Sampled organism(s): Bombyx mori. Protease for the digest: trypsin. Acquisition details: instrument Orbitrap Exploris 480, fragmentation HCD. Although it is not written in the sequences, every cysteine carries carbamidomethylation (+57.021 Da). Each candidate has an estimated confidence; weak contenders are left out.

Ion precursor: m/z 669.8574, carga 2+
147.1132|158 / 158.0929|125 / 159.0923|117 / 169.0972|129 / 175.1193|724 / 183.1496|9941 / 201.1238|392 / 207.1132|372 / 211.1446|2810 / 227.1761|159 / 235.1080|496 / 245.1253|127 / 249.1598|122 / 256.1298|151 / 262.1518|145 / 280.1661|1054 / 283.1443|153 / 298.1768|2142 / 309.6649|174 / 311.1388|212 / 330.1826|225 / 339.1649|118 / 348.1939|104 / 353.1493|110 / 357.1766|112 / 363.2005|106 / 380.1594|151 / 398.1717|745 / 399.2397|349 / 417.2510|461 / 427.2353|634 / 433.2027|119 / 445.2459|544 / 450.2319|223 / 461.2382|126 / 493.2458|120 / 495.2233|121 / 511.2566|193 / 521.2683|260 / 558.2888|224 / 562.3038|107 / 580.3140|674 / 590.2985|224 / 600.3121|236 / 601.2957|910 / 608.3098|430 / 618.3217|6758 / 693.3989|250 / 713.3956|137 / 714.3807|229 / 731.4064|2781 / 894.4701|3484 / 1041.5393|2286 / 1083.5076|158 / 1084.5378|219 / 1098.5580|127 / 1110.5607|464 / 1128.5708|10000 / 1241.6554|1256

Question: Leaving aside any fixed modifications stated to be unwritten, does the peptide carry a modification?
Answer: None.

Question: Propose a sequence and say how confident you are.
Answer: PISFYLPASTSR (0.99)

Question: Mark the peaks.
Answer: 158.0929 [y1-NH3]; 169.0972 [PA internal]; 175.1193 [y1]; 183.1496 [a2]; 201.1238 [IS internal]; 207.1132 [SF-CO internal]; 211.1446 [b2]; 235.1080 [SF internal]; 245.1253 [y2-NH3]; 256.1298 [PAS internal]; 262.1518 [y2]; 280.1661 [b3-H2O]; 283.1443 [FY-CO internal]; 298.1768 [b3]; 309.6649 [y6(2+)]; 311.1388 [FY internal]; 330.1826 [ISF-H2O internal]; 348.1939 [ISF internal]; 357.1766 [PAST internal]; 363.2005 [y3]; 380.1594 [SFY-H2O internal]; 398.1717 [SFY internal]; 417.2510 [a4]; 427.2353 [b4-H2O]; 433.2027 [y4-NH3]; 445.2459 [b4]; 450.2319 [y4]; 511.2566 [ISFY internal]; 521.2683 [y5]; 580.3140 [a5]; 590.2985 [b5-H2O]; 600.3121 [y6-H2O]; 601.2957 [y6-NH3]; 608.3098 [b5]; 618.3217 [y6]; 713.3956 [y7-H2O]; 714.3807 [y7-NH3]; 731.4064 [y7]; 894.4701 [y8]; 1041.5393 [y9]; 1110.5607 [y10-H2O]; 1128.5708 [y10]; 1241.6554 [y11]

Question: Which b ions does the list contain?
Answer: b2, b3, b4 and b5.

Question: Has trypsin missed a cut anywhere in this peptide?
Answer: Missed sites: 0.

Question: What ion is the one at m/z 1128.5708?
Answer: m/z 1128.5708 = y10; the last 10 residues (SFYLPASTSR), charge 1+.